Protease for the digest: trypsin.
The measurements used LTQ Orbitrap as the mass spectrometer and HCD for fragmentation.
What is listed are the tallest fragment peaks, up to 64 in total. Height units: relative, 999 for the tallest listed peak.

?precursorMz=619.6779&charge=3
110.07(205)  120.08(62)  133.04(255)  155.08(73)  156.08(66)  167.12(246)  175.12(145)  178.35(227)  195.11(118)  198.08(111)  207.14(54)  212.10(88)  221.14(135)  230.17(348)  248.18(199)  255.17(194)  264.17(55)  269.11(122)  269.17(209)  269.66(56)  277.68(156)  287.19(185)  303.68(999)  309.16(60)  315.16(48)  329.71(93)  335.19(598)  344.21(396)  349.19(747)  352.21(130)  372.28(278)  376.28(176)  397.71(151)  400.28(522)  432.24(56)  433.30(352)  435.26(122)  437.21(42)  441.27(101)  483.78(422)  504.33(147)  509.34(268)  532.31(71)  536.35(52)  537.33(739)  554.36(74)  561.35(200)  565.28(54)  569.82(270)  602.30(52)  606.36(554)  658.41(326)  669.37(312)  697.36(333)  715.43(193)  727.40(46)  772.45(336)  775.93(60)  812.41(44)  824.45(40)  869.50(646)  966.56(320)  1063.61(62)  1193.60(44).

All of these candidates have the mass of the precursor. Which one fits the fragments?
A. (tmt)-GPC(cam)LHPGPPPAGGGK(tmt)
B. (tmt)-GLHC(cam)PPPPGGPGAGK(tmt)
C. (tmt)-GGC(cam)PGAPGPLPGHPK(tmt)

B fits best. Totals of matched b and y ions: 9 for A, 21 for B and 3 for C.

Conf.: secure
Peak labels:
- 376.28: y1
- 433.30: y2
- 504.33: y3
- 561.35: y4
- 658.41: y5
- 329.71: y5^2
- 715.43: y6
- 772.45: y7
- 869.50: y8
- 435.26: y8^2
- 966.56: y9
- 483.78: y9^2
- 1063.61: y10
- 532.31: y10^2
- 287.19: b1
- 400.28: b2
- 537.33: b3
- 269.17: b3^2
- 697.36: b4
- 349.19: b4^2
- 397.71: b5^2
- 372.28: a2
- 509.34: a3
- 669.37: a4
- 155.08: int PG
- 167.12: int PP-CO
- 195.11: int PP
- 212.10: int PGG
- 309.16: int PPGG
- 437.21: int PGGPGA
- 110.07: imm(H)
- 133.04: imm(C(cam))
- 230.17: tag ion